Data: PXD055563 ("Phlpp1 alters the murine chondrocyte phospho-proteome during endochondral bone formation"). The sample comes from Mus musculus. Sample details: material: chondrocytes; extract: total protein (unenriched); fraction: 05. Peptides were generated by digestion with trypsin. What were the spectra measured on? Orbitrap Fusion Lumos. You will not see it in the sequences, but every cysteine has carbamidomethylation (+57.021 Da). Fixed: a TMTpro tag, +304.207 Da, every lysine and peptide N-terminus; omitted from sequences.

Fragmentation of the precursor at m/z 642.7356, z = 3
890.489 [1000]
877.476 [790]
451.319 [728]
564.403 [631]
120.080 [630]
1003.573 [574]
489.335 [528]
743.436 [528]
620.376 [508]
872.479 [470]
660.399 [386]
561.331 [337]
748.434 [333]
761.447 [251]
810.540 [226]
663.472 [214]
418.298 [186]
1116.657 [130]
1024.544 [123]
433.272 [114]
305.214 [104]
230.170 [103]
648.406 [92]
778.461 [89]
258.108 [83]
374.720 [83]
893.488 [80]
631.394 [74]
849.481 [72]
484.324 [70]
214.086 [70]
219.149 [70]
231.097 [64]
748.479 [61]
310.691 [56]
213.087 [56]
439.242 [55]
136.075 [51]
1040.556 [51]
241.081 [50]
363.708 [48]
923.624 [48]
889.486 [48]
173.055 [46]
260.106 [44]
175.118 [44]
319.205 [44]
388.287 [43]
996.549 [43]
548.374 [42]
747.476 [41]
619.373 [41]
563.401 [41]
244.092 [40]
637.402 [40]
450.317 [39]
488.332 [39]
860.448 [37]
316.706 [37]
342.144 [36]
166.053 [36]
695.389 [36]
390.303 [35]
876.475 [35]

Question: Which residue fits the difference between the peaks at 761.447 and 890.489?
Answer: Observed 129.042, residue mass 129.043, matched to glutamate (E).

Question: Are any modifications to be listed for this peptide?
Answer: No reportable modification.

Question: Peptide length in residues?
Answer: Residues: 11.

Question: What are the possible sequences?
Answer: QQVTEIIFVLK [secure]

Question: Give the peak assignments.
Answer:
| m/z | ion |
|---|---|
| 890.489 | b5 |
| 451.319 | y1 |
| 564.403 | y2 |
| 120.080 | imm. F |
| 1003.573 | b6 |
| 743.436 | b4-H2O |
| 872.479 | b5-H2O |
| 660.399 | b3 |
| 561.331 | b2 |
| 761.447 | b4 |
| 810.540 | y4 |
| 663.472 | y3 |
| 1116.657 | b7 |
| 433.272 | b1 |
| 305.214 | intact tag |
| 231.097 | int(TE) |
| 213.087 | int(TE-H2O) |
| 923.624 | y5 |

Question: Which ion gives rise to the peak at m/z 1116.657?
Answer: Assignment for m/z 1116.657: b7, i.e. the first 7 residues (QQVTEII), charge 1+.

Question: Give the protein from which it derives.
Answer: Protein MON2 homolog (Mon2, Q80TL7), residues 1635 to 1645.